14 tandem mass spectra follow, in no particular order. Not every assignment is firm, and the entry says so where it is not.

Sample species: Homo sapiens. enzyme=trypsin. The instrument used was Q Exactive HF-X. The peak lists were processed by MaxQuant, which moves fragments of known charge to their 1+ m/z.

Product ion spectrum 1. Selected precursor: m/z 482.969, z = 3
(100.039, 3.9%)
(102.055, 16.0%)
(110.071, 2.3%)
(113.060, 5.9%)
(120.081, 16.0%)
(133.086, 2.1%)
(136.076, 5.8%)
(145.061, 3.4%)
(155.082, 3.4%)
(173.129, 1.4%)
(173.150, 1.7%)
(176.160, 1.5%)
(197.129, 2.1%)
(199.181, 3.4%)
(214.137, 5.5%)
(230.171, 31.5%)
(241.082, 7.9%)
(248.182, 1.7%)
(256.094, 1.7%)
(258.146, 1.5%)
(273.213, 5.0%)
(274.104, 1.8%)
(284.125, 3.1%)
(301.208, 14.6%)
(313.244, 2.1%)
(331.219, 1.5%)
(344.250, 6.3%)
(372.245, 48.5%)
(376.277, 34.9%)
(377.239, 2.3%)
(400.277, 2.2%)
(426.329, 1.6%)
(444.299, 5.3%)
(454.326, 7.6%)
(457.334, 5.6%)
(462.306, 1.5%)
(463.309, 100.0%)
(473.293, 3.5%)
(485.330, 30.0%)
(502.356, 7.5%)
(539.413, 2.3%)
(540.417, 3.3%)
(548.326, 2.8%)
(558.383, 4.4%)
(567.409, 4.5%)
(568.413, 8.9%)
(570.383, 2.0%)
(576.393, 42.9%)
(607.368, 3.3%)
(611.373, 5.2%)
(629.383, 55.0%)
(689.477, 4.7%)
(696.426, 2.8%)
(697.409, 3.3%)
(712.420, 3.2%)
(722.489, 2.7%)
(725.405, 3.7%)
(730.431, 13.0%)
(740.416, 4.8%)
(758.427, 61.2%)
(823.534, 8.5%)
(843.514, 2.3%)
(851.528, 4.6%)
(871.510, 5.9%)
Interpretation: (tmt)-LQETGLLSK(tmt) [very likely, 95%]
Modified residues: a TMT 6/10/11-plex tag on the N-terminus and a TMT 6/10/11-plex tag on K9 | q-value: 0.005 | Protein: Histone deacetylase 5 (HDAC5, Q9UQL6) | Taxon: Homo sapiens | Order taken from the database: L1-G5
Explained peaks:
immonium E 102.06
intact tag 230.17
y1 376.28
y2 463.31
y3-H2O 558.38
y3 576.39
y4 689.48
a5 730.43
b5-H2O 740.42
b5 758.43
a6 843.51
b6 871.51

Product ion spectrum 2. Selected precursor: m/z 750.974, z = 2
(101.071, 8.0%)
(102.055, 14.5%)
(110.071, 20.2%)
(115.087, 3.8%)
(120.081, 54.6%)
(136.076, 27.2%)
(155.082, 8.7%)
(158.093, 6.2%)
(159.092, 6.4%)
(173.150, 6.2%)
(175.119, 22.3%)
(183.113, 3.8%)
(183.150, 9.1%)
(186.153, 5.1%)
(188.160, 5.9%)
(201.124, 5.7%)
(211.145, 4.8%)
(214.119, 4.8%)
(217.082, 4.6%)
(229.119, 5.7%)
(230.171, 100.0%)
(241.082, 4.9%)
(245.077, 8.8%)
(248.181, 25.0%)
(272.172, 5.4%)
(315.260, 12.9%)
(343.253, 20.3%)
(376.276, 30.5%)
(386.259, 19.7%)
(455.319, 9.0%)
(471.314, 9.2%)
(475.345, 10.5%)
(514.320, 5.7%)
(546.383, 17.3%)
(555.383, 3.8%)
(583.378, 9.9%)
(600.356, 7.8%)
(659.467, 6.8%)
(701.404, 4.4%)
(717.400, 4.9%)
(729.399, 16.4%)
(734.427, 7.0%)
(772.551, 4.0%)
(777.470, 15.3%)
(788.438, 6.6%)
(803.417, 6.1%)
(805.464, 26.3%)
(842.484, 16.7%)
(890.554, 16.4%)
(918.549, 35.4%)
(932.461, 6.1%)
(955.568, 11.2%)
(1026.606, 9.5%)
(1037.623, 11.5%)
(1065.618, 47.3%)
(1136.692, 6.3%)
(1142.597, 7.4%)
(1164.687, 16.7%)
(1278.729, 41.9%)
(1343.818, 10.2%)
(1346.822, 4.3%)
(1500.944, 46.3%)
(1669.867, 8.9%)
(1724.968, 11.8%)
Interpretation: (tmt)-LQEELIAVK(tmt) [near certain, 99%]
Modified residues: a TMT 6/10/11-plex tag on the N-terminus and a TMT 6/10/11-plex tag on K9 | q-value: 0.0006 | Protein: Ecotropic viral integration site 5 protein homolog (EVI5, O60447) | Taxon: Homo sapiens | Order taken from the database: none
Explained peaks:
immonium Q 101.07
immonium E 102.06
intact tag 230.17
a1 315.26
b1 343.25
y1 376.28
b2 471.31
y2 475.35
y3 546.38
b3 600.36
y4 659.47
a4 701.40
b4 729.40
y5 772.55
b5 842.48
b6 955.57
b7 1026.61
parent 1500.94

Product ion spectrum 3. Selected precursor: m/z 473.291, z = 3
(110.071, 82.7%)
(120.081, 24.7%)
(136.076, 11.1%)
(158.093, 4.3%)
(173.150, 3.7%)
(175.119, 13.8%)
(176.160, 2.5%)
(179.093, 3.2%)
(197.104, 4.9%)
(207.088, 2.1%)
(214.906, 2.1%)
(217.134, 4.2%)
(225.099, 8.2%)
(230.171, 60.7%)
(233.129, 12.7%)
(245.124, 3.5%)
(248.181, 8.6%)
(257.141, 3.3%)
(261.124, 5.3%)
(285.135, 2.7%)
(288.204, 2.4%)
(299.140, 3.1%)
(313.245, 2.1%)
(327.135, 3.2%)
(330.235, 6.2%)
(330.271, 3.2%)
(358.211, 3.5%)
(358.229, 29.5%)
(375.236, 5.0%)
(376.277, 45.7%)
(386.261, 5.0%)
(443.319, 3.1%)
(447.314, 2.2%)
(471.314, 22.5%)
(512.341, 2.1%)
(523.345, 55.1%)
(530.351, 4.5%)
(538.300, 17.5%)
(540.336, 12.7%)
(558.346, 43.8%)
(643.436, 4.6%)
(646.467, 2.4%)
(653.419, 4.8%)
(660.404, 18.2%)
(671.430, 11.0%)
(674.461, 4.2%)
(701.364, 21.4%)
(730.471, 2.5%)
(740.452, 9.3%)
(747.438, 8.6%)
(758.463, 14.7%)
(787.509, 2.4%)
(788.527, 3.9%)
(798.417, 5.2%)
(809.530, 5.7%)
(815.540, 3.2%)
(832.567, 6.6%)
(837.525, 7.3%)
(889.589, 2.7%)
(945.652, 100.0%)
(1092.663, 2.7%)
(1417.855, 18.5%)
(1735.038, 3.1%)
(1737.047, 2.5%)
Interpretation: (tmt)-QLSISHFK(tmt) [near certain, 99%]
Modified residues: a TMT 6/10/11-plex tag on the N-terminus and a TMT 6/10/11-plex tag on K8 | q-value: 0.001 | Protein: Dimethyladenosine transferase 1, mitochondrial (TFB1M, Q8WVM0) | Taxon: Homo sapiens | Order taken from the database: none
Explained peaks:
immonium H 110.07
immonium F 120.08
internal-SH-CO 197.10
internal-SH-H2O 207.09
internal-SH 225.10
intact tag 230.17
internal-HF-CO 257.14
internal-HF 285.14
a1 330.24
b1 358.23
y1 376.28
a2 443.32
b2 471.31
y2 523.35
a3 530.35
b3-H2O 540.34
b3 558.35
a4 643.44
b4-H2O 653.42
y3 660.40
b4 671.43
a5 730.47
b5-H2O 740.45
y4 747.44
b5 758.46
parent 1417.86

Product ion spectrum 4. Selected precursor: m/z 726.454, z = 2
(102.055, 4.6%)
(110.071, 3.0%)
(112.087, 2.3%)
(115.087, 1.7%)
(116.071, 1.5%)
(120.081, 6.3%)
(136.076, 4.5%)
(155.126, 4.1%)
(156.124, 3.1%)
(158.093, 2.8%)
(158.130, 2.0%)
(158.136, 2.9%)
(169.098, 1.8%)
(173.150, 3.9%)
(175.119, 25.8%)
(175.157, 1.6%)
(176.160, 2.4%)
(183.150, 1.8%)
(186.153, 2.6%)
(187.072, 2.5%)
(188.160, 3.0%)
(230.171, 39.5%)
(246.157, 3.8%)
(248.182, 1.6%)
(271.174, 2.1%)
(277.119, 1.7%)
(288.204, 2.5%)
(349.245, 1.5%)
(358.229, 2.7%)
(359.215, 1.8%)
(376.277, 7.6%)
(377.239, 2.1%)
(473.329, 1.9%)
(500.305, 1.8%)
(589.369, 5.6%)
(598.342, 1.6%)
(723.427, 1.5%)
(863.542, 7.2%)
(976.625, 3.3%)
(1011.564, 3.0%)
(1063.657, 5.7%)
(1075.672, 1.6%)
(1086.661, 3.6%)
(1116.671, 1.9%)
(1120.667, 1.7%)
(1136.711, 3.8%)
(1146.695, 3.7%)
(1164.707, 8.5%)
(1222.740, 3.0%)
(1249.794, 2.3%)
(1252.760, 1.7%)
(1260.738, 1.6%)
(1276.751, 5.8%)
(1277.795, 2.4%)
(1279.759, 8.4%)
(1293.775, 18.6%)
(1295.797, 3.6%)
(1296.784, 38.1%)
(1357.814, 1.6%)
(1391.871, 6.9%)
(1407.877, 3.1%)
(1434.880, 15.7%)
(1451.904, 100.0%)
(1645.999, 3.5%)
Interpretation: (tmt)-FK(tmt)ELSTLR [near certain, 99%]
Modified residues: a TMT 6/10/11-plex tag on the N-terminus and a TMT 6/10/11-plex tag on K2 | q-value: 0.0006 | Protein: Spectrin alpha chain, non-erythrocytic 1 (SPTAN1, Q13813) | Taxon: Homo sapiens | Order taken from the database: K2-E3
Explained peaks:
immonium E 102.06
immonium R-NH3 112.09
immonium F 120.08
y1-NH3 158.09
y1 175.12
intact tag 230.17
y2-NH3 271.17
y2 288.20
a1 349.25
b1 377.24
y5 589.37
b3 863.54
b4 976.63
b5 1063.66
y7 1075.67
a6 1136.71
b6-H2O 1146.70
b6 1164.71
a7 1249.79
b7 1277.80
parent 1451.90

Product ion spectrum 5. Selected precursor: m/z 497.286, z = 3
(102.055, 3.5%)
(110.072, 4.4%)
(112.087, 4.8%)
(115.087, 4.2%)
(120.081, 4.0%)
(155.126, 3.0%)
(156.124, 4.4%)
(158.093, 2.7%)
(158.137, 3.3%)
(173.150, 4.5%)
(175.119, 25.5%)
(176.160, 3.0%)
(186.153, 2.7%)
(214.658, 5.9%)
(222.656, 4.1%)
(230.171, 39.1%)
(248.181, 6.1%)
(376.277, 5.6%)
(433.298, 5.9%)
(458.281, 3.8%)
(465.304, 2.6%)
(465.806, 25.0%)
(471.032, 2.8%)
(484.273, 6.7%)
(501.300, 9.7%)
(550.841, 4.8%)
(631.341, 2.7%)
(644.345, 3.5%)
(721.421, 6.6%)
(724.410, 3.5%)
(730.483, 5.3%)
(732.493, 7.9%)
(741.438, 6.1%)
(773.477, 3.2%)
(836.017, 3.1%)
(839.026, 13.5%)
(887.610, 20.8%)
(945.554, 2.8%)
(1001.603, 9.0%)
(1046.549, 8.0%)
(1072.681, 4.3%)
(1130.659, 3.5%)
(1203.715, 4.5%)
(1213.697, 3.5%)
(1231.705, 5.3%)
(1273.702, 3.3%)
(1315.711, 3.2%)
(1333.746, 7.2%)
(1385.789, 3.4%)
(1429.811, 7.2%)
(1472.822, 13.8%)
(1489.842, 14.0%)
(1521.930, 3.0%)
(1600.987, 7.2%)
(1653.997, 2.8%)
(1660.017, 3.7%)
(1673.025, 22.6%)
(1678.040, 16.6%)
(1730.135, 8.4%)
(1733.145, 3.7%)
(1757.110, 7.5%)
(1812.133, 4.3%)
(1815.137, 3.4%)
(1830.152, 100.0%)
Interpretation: (tmt)-RDFTPAELRR [very likely, 90%]
Modified residues: a TMT 6/10/11-plex tag on the N-terminus | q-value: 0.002 | Protein: Membrane-associated progesterone receptor component 1 (PGRMC1, O00264) | Taxon: Homo sapiens | Order taken from the database: R1-D2, F3-T4, P5-E7, L8-R9
Explained peaks:
immonium E 102.06
immonium R-NH3 112.09
immonium F 120.08
y1-NH3 158.09
y1 175.12
y3 2+ 222.66
intact tag 230.17
b2-NH3 484.27
b2 501.30
b3-NH3 631.34
y6-NH3 724.41
y6 741.44
b7 1046.55
parent 1489.84

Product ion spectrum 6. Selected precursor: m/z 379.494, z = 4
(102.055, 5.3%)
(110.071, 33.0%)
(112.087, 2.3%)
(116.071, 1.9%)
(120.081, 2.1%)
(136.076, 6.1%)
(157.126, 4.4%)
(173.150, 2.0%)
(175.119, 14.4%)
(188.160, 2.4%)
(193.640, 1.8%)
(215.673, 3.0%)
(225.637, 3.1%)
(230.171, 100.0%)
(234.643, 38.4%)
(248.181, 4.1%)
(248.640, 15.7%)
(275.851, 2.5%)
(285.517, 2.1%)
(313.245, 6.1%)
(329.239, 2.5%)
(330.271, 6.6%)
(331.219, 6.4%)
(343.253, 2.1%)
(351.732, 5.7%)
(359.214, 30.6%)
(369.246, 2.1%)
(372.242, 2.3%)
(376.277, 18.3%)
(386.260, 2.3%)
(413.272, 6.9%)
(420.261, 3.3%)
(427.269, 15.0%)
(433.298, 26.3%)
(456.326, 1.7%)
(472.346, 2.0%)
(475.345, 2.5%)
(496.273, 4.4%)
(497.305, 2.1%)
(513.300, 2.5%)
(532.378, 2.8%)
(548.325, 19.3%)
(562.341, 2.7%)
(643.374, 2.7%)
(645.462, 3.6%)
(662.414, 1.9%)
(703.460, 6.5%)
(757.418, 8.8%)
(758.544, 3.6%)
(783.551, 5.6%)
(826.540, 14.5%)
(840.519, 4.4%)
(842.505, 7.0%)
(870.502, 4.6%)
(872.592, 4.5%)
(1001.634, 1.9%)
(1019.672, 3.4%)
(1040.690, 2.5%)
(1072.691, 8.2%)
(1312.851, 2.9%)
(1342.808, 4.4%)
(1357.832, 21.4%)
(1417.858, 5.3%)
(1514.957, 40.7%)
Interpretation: (tmt)-RQENLLK(tmt)R [very likely, 90%]
Modified residues: a TMT 6/10/11-plex tag on the N-terminus and a TMT 6/10/11-plex tag on K7 | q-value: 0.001 | Protein: Golgin subfamily A member 4 (GOLGA4, Q13439) | Taxon: Homo sapiens | Order taken from the database: none
Explained peaks:
immonium E 102.06
immonium R-NH3 112.09
y1 175.12
b1 2+ 193.64
intact tag 230.17
b2-NH3 497.31
y2 532.38
b3 643.37
y3 645.46
b7-NH3 2+ 662.41
b4 757.42
y4 758.54
a5 842.51
b5 870.50
y5 872.59
y6 1001.63
parent 1514.96

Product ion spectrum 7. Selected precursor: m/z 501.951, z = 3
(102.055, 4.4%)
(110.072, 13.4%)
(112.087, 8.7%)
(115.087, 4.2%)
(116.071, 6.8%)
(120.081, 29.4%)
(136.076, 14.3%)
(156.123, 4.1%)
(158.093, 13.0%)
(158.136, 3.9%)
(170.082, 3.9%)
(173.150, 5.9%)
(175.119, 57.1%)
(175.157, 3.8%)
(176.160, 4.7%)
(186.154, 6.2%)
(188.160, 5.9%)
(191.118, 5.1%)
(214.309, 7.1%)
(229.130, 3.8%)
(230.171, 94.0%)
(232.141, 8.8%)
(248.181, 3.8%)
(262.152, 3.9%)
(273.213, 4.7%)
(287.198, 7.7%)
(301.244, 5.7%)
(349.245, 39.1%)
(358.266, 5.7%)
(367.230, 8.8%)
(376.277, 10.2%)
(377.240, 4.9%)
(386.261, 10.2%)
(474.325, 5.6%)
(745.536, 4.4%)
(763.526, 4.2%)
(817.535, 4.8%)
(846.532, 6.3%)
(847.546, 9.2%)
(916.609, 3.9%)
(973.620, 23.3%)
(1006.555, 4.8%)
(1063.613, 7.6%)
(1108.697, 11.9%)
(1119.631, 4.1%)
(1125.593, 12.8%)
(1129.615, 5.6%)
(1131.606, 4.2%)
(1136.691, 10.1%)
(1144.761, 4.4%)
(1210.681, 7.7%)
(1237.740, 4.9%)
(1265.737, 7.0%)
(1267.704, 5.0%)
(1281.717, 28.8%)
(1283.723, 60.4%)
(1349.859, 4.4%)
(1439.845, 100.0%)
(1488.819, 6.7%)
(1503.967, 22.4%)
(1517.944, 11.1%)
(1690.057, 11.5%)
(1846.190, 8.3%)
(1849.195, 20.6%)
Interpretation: (tmt)-FM(ox)K(tmt)VGYER [very likely, 90%]
Modified residues: a TMT 6/10/11-plex tag on the N-terminus, oxidation on M2 and a TMT 6/10/11-plex tag on K3 | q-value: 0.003 | Protein: Luc7-like protein 3 (LUC7L3, O95232) | Taxon: Homo sapiens | Order taken from the database: M2-E7
Explained peaks:
immonium E 102.06
immonium R-NH3 112.09
immonium F 120.08
immonium Y 136.08
y1-NH3 158.09
y1 175.12
intact tag 230.17
a1 349.25
b1 377.24
b3-CH4SO 817.54
b5-CH4SO 973.62
y7-CH4SO 1063.61
b6-CH4SO 1136.69
b7-CH4SO 1265.74

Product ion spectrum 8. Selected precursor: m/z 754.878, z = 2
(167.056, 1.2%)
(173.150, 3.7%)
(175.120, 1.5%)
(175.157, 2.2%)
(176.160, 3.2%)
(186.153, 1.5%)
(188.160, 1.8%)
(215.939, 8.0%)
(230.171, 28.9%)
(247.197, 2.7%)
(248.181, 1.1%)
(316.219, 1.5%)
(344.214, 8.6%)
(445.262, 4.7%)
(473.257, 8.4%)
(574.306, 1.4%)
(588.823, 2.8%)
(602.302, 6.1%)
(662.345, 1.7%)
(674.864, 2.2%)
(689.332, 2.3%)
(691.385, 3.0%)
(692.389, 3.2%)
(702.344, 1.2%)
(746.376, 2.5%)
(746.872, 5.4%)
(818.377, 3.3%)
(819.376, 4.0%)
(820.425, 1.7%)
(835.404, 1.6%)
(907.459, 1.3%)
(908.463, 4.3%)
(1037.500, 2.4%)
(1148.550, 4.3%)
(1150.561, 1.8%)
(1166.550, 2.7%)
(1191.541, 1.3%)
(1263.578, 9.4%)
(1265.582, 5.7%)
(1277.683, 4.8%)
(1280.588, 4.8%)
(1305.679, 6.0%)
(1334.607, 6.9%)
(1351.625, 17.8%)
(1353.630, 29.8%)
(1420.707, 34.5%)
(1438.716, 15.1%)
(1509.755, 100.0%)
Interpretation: (tmt)-NEESEK(tmt)EDA [very likely, 90%]
Modified residues: a TMT 6/10/11-plex tag on the N-terminus and a TMT 6/10/11-plex tag on K6 | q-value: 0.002 | Protein: Large ribosomal subunit protein uL1m (MRPL1, Q9BYD6) | Taxon: Homo sapiens | Order taken from the database: K6-A9
Explained peaks:
intact tag 230.17
a1 316.22
b1 344.21
a2 445.26
b2 473.26
a3 574.31
b3 602.30
b4 689.33
y4 691.39
b5 818.38
y5 820.43
y6 907.46

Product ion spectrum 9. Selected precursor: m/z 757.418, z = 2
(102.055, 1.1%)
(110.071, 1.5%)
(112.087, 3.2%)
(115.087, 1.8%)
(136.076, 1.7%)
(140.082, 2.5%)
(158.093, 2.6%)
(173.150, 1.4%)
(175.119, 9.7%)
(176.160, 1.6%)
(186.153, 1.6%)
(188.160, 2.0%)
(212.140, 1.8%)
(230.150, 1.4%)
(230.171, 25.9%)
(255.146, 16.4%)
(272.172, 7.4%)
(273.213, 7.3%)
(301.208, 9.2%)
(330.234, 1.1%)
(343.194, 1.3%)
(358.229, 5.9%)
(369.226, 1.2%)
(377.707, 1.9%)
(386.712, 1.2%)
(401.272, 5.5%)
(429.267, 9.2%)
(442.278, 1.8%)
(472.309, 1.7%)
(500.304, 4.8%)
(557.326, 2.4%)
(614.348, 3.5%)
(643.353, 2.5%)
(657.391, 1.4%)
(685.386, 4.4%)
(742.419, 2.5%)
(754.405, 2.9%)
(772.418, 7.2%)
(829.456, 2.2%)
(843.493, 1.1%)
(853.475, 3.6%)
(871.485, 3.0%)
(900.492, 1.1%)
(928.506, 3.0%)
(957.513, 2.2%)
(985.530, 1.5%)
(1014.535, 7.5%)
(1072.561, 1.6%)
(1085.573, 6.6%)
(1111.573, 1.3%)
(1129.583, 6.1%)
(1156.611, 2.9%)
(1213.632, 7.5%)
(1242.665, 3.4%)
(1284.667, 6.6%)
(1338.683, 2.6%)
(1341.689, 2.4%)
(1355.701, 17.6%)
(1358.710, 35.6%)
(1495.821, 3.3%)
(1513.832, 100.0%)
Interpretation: (tmt)-AGAAGGASVGGSGLPR [near certain, 99%]
Modified residues: a TMT 6/10/11-plex tag on the N-terminus | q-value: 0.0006 | Protein: Zinc finger and BTB domain-containing protein 4 (ZBTB4, Q9P1Z0) | Taxon: Homo sapiens | Order taken from the database: none
Explained peaks:
immonium R-NH3 112.09
y1-NH3 158.09
y1 175.12
intact tag 230.17
y2-NH3 255.15
y2 272.17
a1 273.21
b1 301.21
a2 330.23
b2 358.23
a3 401.27
b3 429.27
y4 442.28
a4 472.31
b4 500.30
b5 557.33
b6 614.35
y7 643.35
a7 657.39
b7 685.39
y8 742.42
b8-H2O 754.41
b8 772.42
y9 829.46
a9 843.49
b9-H2O 853.48
b9 871.49
y10 900.49
b10 928.51
y11 957.51
b11 985.53
y12 1014.54
b12 1072.56
y13 1085.57
b13-H2O 1111.57
b13 1129.58
y14 1156.61
y15 1213.63
b14 1242.67
parent 1513.83

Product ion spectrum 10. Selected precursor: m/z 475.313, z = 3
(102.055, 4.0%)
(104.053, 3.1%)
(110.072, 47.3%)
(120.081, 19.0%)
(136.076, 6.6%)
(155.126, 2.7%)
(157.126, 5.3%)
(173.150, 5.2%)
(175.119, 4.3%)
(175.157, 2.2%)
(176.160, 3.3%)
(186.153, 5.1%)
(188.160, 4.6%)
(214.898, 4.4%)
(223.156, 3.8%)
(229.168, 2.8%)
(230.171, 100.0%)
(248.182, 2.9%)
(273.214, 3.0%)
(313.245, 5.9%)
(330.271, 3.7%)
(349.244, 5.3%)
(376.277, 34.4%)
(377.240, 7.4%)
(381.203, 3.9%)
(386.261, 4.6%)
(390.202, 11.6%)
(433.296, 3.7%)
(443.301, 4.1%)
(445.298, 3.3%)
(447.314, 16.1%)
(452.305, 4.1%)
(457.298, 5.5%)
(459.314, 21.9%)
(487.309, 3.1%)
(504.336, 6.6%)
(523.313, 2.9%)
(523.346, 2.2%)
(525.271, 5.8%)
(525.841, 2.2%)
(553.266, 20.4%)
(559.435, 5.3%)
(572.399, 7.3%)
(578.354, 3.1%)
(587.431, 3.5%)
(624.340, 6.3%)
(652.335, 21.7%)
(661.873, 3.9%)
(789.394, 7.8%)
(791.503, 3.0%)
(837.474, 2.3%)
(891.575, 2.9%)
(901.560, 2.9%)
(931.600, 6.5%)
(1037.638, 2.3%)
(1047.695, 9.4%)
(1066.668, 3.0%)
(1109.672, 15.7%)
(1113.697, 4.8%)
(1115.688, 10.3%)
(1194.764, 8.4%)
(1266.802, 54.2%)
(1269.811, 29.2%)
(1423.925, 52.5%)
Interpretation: (tmt)-FVSK(tmt)AGK(tmt) [toss-up, 60%] or something else [toss-up, 40%]
Explained peaks:
immonium F 120.08
intact tag 230.17
a1 349.24
y1 376.28
b1 377.24
y2 433.30
y3-NH3 487.31
y3 504.34
y5-NH3 931.60
y6 1047.70
parent 1423.93

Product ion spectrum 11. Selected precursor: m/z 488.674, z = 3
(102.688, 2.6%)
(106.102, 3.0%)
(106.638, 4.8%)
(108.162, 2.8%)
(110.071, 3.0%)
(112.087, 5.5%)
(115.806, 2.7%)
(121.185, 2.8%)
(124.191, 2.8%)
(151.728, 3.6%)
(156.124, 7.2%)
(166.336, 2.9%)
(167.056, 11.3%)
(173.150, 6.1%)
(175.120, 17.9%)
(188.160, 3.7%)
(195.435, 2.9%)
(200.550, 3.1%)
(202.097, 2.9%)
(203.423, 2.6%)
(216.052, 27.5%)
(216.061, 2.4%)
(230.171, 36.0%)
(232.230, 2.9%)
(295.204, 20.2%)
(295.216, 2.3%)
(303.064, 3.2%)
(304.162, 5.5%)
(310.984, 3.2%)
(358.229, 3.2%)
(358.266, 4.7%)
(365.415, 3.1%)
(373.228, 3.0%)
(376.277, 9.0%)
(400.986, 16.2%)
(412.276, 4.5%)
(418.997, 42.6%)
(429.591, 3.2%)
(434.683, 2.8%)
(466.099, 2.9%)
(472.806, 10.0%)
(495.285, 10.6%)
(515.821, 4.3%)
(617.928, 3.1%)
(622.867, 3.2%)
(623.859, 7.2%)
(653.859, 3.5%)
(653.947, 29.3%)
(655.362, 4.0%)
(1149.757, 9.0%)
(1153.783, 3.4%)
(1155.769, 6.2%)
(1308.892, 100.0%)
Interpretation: not identified

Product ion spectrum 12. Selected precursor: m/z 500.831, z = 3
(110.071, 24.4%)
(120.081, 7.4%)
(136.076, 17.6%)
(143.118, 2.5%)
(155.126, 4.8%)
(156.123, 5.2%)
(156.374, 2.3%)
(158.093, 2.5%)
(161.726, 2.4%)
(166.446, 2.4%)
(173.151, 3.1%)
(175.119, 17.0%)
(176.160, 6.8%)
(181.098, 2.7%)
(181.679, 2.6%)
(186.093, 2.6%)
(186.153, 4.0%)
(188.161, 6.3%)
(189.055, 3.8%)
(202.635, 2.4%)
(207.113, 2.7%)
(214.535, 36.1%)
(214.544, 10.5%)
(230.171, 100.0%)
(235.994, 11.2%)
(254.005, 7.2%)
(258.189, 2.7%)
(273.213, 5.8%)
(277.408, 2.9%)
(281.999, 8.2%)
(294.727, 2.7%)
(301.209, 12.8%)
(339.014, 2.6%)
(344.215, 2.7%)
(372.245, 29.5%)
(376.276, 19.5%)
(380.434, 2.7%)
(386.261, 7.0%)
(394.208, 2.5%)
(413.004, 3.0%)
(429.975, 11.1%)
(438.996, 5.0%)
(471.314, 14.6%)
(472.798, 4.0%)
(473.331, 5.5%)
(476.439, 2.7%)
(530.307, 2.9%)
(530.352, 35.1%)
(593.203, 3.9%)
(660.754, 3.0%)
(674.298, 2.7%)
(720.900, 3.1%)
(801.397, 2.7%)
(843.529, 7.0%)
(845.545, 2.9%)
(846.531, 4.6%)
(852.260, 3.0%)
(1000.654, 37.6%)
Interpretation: unidentified

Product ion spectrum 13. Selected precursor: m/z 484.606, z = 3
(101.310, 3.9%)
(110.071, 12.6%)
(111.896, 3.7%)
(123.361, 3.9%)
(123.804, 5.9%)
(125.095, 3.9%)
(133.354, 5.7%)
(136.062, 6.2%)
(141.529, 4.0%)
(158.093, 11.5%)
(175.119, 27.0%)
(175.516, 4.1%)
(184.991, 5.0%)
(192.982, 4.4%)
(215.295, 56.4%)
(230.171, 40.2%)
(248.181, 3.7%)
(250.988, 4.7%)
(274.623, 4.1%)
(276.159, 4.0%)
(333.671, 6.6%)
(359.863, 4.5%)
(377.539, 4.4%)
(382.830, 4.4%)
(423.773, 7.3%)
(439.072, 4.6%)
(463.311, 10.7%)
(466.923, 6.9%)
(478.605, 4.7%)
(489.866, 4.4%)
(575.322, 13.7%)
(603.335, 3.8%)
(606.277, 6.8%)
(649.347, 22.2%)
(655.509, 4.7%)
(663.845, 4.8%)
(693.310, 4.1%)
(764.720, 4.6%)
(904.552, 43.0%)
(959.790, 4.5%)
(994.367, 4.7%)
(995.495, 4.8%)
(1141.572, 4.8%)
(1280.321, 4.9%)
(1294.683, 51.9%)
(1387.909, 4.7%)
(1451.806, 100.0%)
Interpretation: (tmt)-C(cam)SESVK(tmt)QR [toss-up, 60%] or something else [toss-up, 40%]
Explained peaks:
y1-NH3 158.09
y1 175.12
intact tag 230.17
y5 2+ 423.77
parent-H2O 3+ 478.61
b6 2+ 575.32
b3 606.28
b4 693.31
parent 1451.81

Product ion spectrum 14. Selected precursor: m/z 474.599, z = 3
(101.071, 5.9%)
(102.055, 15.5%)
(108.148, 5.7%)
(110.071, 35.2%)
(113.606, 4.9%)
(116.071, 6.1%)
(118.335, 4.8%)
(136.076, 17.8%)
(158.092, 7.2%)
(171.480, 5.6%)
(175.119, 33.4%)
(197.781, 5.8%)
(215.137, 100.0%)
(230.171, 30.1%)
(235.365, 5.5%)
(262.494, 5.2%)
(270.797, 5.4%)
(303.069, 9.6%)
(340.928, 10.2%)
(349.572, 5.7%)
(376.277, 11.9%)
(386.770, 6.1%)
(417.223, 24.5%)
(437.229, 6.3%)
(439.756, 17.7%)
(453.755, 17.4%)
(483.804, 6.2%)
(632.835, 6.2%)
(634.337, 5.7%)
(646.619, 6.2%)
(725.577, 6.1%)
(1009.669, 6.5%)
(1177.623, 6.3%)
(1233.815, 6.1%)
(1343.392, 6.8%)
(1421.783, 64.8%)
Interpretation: no confident match